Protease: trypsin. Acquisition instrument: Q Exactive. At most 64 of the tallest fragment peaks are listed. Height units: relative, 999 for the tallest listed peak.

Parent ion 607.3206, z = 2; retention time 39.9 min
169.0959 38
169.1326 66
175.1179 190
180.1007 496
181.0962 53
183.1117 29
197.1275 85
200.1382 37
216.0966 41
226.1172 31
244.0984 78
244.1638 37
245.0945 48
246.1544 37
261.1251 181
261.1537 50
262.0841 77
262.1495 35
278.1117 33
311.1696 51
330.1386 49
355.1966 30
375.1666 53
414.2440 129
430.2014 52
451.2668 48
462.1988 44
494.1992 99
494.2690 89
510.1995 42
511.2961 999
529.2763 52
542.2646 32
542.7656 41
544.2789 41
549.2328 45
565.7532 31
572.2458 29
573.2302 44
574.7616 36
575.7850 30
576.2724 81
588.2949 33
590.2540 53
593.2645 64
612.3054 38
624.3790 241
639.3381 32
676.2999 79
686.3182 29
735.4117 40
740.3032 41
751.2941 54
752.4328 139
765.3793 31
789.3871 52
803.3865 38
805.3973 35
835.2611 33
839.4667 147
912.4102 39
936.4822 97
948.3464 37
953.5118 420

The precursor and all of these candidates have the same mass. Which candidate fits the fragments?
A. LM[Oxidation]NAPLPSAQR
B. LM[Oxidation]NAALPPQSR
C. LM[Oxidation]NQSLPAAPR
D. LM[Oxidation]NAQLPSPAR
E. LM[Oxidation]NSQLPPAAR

Result: E, LM[Oxidation]NSQLPPAAR.

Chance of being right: 0.99
Interpreted peaks:
m/z 169.0959: int PA
m/z 175.1179: y1+
m/z 197.1275: b2-CH4SO+
m/z 216.0966: int SQ
m/z 246.1544: y2+
m/z 261.1251: b2+
m/z 262.0841: int M[Oxidation]N
m/z 311.1696: b3-CH4SO+
m/z 330.1386: int NSQ
m/z 375.1666: b3+
m/z 414.2440: y4+
m/z 462.1988: b4+
m/z 494.2690: y5-NH3+
m/z 511.2961: y5+
m/z 542.2646: y10-NH3++
m/z 542.7656: y10-NH3++ isotope
m/z 572.2458: b5-H2O+
m/z 573.2302: b5-NH3+
m/z 590.2540: b5+
m/z 624.3790: y6+
m/z 639.3381: b6-CH4SO+
m/z 686.3182: b6-NH3+
m/z 735.4117: y7-NH3+
m/z 752.4328: y7+
m/z 839.4667: y8+
m/z 936.4822: y9-NH3+
m/z 953.5118: y9+